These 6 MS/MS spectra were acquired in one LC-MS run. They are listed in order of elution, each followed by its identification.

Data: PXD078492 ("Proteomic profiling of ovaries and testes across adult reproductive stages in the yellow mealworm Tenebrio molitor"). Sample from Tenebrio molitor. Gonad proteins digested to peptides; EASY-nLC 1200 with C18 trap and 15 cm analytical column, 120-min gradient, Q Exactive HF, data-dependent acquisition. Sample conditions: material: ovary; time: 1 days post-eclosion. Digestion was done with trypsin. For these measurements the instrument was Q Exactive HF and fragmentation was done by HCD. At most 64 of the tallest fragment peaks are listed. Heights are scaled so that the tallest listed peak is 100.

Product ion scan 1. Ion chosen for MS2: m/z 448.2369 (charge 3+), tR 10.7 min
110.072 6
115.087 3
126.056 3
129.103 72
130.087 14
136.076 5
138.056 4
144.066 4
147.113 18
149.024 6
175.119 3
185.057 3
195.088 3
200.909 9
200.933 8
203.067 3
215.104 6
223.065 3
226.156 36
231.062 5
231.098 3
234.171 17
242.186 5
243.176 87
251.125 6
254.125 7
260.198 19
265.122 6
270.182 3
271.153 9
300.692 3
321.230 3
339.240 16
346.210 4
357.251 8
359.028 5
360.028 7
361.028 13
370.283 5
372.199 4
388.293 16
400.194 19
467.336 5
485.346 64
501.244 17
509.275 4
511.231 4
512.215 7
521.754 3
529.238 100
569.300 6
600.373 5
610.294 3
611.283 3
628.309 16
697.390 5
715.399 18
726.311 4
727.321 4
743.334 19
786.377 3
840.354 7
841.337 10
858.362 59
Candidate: NREEVDDPKLK (0.99)
PTMs: none | Theoretical neutral mass: 1341.6888 Da | Share of listed intensity explained: 83% | Neutral mass: 1341.689 Da
Explained peaks: 129.103 [y1-H2O], 130.087 [y1-NH3], 147.113 [y1], 203.067 [internal DD-CO], 215.104 [internal VD], 226.156 [internal PK], 231.062 [internal DD], 242.186 [y2-H2O], 243.176 [y4 2+], 254.125 [b2-NH3], 260.198 [y2], 265.122 [b4 2+], 271.153 [b2], 300.692 [y5 2+], 339.240 [internal PKL], 370.283 [y3-H2O], 372.199 [a3], 388.293 [y3], 400.194 [b3], 467.336 [y4-H2O], 485.346 [y4], 501.244 [a4], 511.231 [b4-H2O], 512.215 [b4-NH3], 529.238 [b4], 600.373 [y5], 610.294 [b5-H2O], 611.283 [b5-NH3], 628.309 [b5], 697.390 [y6-H2O], 715.399 [y6], 726.311 [b6-NH3], 743.334 [b6], 840.354 [b7-H2O], 841.337 [b7-NH3], 858.362 [b7]

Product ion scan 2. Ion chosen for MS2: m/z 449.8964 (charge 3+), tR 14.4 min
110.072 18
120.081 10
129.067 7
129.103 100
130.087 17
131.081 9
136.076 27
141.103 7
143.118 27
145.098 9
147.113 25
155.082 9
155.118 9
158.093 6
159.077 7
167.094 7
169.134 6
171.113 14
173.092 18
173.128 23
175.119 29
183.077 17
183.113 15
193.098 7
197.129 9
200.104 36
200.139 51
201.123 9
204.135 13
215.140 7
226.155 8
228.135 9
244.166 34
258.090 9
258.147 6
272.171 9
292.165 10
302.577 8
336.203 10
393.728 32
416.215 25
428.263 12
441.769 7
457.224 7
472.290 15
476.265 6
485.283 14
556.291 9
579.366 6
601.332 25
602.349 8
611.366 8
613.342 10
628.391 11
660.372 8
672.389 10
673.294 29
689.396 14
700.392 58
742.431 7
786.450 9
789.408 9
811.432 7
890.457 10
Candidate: VAESATEEEVKR (0.90)
PTMs: none | Theoretical neutral mass: 1346.6678 Da | Share of listed intensity explained: 10% | Organism: Tenebrio molitor | Neutral mass: 1346.667 Da
Explained peaks: 143.118 [a2], 158.093 [y1-NH3], 171.113 [b2], 175.119 [y1], 660.372 [y5], 789.408 [y6], 890.457 [y7]

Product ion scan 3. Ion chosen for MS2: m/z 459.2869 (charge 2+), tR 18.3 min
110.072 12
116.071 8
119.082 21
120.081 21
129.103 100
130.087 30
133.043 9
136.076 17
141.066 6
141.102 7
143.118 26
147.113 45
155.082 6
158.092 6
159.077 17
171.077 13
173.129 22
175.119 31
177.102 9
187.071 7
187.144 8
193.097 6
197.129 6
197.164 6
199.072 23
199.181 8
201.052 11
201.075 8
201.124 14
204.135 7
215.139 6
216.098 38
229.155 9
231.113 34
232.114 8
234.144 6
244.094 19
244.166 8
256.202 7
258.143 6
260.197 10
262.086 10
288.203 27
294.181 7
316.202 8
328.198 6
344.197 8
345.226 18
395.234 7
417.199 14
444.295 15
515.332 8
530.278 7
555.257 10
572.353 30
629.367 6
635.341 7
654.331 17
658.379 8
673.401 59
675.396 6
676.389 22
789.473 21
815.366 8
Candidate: KLSSEIIK (0.90)
PTMs: none | Theoretical neutral mass: 916.5593 Da | Share of listed intensity explained: 24% | Organism: Tenebrio molitor | Neutral mass: 916.559 Da
Explained peaks: 129.103 [y1-H2O], 130.087 [y1-NH3], 147.113 [y1], 260.197 [y2], 658.379 [b6], 676.389 [y6], 789.473 [y7]

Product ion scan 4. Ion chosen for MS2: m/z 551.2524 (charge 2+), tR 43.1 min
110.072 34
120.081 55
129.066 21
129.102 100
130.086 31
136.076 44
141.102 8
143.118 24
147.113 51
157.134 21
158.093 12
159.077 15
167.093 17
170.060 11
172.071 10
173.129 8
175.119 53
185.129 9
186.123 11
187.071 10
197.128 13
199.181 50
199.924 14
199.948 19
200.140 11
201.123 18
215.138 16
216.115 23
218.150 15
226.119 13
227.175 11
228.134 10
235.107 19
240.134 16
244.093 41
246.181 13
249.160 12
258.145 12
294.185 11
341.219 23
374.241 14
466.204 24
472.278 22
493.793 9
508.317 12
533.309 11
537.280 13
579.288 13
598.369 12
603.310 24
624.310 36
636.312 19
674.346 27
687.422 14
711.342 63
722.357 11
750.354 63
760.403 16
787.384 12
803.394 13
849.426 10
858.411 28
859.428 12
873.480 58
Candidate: AGDFSSFNTR (0.99)
PTMs: none | Theoretical neutral mass: 1100.4887 Da | Share of listed intensity explained: 22% | Organism: Tenebrio molitor | Neutral mass: 1100.490 Da
Explained peaks: 120.081 [imm F], 129.066 [b2], 158.093 [y1-NH3], 175.119 [y1], 244.093 [b3], 537.280 [y4], 624.310 [y5], 711.342 [y6], 858.411 [y7]

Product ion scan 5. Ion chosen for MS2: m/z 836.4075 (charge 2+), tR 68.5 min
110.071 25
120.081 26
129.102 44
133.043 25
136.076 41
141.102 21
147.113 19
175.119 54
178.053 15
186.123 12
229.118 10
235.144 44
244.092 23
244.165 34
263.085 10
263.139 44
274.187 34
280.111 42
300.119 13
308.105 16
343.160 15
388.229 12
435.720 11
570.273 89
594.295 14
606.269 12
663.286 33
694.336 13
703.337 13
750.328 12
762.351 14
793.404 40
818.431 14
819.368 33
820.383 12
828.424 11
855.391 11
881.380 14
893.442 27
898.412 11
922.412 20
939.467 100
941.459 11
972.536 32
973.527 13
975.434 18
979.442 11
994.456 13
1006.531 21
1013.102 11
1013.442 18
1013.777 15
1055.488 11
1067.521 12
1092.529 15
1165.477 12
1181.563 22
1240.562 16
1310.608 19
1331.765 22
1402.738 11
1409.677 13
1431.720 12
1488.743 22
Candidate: YVVENQPTFQQYR (0.99)
PTMs: none | Theoretical neutral mass: 1670.8053 Da | Share of listed intensity explained: 28% | Organism: Tenebrio molitor | Neutral mass: 1670.800 Da
Explained peaks: 120.081 [imm F], 136.076 [imm Y], 175.119 [y1], 235.144 [a2], 263.139 [b2], 343.160 [internal VEN], 594.295 [y4], 939.467 [y7], 1067.521 [y8], 1181.563 [y9], 1310.608 [y10], 1409.677 [y11]

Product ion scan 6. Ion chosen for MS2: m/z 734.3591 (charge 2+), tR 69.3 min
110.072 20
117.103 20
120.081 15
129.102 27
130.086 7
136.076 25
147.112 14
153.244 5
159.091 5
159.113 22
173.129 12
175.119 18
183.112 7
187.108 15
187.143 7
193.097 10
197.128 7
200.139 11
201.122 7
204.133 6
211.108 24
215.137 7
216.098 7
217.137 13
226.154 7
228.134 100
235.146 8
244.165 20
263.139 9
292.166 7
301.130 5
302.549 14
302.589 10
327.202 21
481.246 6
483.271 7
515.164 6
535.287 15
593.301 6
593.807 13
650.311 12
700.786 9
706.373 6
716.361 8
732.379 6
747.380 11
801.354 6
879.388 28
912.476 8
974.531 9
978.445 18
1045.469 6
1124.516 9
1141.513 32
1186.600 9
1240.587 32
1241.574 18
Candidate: VQVYVNDDFGSPK (0.99)
PTMs: none | Theoretical neutral mass: 1466.7042 Da | Share of listed intensity explained: 53% | Neutral mass: 1466.704 Da
Explained peaks: 120.081 [imm F], 129.102 [y1-H2O], 130.086 [y1-NH3], 136.076 [imm Y], 147.112 [y1], 200.139 [a2], 211.108 [b2-NH3], 226.154 [y2-H2O], 228.134 [b2], 244.165 [y2], 263.139 [internal VY], 327.202 [b3], 535.287 [y5], 650.311 [y6], 879.388 [y8], 978.445 [y9], 1141.513 [y10], 1240.587 [y11]